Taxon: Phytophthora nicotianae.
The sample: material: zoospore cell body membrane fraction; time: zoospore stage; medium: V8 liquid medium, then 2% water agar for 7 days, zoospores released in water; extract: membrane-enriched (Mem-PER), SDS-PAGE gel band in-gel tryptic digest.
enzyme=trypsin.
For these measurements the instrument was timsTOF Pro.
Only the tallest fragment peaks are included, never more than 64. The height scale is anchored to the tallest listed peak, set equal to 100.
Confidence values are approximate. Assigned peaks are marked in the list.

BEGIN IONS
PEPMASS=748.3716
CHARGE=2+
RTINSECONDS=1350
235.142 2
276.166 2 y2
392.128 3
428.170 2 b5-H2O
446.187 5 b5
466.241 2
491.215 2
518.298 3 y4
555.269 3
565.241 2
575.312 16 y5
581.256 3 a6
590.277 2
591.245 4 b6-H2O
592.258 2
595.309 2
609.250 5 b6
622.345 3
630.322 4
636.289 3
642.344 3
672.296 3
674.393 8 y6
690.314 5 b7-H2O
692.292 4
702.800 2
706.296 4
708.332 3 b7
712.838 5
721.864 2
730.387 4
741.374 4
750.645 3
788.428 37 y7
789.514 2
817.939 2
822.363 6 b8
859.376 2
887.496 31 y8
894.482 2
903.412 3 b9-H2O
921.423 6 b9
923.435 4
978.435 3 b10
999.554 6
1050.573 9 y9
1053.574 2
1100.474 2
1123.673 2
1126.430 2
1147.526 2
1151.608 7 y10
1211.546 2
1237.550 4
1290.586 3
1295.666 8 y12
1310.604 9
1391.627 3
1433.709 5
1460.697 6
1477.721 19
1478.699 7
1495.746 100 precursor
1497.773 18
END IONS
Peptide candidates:
  AEGSTYVNVGLETR: near certain, 99%
Calculated monoisotopic mass: 1494.7314 Da
Mass error: -1.9 ppm
Intensity explained: 61%
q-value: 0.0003
Neutral mass: 1494.729 Da
Order taken from the database: A1-E2, G3-S4, L11-E12, T13-R14